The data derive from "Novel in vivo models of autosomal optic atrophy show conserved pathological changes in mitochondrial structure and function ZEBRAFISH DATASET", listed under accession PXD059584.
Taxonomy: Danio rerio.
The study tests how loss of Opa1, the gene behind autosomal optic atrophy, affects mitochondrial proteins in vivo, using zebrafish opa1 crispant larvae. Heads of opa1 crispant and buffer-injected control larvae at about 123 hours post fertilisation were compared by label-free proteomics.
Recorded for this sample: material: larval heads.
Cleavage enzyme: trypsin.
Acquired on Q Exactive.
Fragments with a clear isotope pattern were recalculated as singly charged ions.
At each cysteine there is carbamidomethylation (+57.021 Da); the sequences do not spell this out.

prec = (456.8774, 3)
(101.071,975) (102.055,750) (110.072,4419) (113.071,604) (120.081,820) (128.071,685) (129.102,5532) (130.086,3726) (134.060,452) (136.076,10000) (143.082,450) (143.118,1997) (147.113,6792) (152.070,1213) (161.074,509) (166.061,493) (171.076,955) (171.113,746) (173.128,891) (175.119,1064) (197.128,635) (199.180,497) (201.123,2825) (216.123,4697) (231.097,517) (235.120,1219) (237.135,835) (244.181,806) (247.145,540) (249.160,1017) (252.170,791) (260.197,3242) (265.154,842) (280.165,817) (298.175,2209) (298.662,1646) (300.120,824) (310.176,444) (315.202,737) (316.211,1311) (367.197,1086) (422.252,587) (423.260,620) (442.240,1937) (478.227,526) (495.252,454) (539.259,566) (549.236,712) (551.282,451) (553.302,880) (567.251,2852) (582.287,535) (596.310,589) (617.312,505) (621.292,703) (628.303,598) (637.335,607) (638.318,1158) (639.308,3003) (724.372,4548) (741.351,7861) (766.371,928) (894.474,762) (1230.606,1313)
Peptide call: VHSEGGYGSQGYK
Estimated probability: 0.99
Formula: C59H85N17O21; Calculated monoisotopic mass: 1367.6106 Da; Precursor mass error: -0.2 ppm; Intensity explained: 43%; Bond coverage: 8 of 12; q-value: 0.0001; Organism: Danio rerio
Explained peaks: y1 at 147.11, y2 at 310.18, y3 at 367.20, y4 at 495.25, y5 at 582.29, y6 at 639.31, b2 at 237.14, b6 at 567.25, y1-H2O at 129.10, y1-NH3 at 130.09, y4-NH3 at 478.23, y6-H2O at 621.29, b6-H2O at 549.24, a6 at 539.26, immonium Q at 101.07, immonium E at 102.06, immonium H at 110.07, immonium Y at 136.08